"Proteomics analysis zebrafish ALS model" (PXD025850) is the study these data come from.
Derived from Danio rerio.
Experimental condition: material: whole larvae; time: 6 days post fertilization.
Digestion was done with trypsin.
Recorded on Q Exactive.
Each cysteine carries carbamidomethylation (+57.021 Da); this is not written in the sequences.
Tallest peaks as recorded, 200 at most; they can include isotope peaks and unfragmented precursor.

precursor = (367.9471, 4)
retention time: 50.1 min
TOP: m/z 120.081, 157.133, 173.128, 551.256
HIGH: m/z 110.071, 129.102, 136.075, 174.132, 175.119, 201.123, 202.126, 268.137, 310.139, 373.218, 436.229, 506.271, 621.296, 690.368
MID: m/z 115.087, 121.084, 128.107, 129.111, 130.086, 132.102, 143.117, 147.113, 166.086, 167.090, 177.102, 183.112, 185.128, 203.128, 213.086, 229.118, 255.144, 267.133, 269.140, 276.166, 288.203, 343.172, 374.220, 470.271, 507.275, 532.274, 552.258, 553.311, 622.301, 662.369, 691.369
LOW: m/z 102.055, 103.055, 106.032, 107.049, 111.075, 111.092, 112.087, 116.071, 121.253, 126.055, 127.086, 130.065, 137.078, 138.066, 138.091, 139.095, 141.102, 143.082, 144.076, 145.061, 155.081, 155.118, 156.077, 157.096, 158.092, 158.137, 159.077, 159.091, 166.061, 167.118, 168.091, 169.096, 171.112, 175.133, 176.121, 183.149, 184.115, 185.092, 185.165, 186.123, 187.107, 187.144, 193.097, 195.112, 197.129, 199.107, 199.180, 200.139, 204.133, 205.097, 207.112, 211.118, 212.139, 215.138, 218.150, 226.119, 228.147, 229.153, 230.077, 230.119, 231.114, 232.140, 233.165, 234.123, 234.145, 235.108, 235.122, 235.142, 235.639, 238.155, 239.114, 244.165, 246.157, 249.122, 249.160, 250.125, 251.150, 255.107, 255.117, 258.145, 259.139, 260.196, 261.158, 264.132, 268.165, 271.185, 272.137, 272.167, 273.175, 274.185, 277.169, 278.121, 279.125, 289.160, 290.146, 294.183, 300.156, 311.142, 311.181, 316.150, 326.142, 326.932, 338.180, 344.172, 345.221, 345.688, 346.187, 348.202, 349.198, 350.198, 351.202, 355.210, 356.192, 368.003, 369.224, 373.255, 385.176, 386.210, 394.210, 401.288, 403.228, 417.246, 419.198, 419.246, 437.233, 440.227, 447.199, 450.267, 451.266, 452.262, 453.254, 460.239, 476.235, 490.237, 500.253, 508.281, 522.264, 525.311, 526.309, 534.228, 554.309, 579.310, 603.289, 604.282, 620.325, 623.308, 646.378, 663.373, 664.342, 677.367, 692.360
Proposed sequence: ARDPIHPPDPPTR
Estimated probability: 0.99
Mods: none
Calculated mass: 1467.7583 Da
Precursor mass error: +0.7 ppm
Explained intensity: 26%
Bond coverage: 10 of 12
Measured neutral mass: 1467.759 Da
Order not fixed by the main ion series: A1-R2, P8-D9
Annotated peaks: 110.07 [imm(H)], 111.08 [imm(H) iso1], 112.09 [imm(R-NH3)], 158.09 [y1-NH3], 175.12 [y1], 176.12 [y1 iso1], 211.12 [b2-NH3], 228.15 [b2], 235.64 [y4++], 259.14 [y2-NH3], 276.17 [y2], 277.17 [y2 iso1], 310.14 [internal PPD], 311.14 [internal PPD iso1], 326.14 [b3-NH3], 343.17 [b3], 344.17 [b3 iso1], 345.69 [b6++], 346.19 [b6++ iso1], 348.20 [internal PIH], 355.21 [y3-H2O], 356.19 [y3-NH3], 373.22 [y3], 374.22 [y3 iso1], 394.21 [b7++], 440.23 [b4], 447.20 [internal HPPD], 452.26 [y4-H2O], 470.27 [y4], 500.25 [b9++], 506.27 [y9-H2O++], 525.31 [a5], 526.31 [a5 iso1], 553.31 [b5], 662.37 [a6], 663.37 [a6 iso1], 664.34 [y6-H2O], 690.37 [b6], 691.37 [b6 iso1]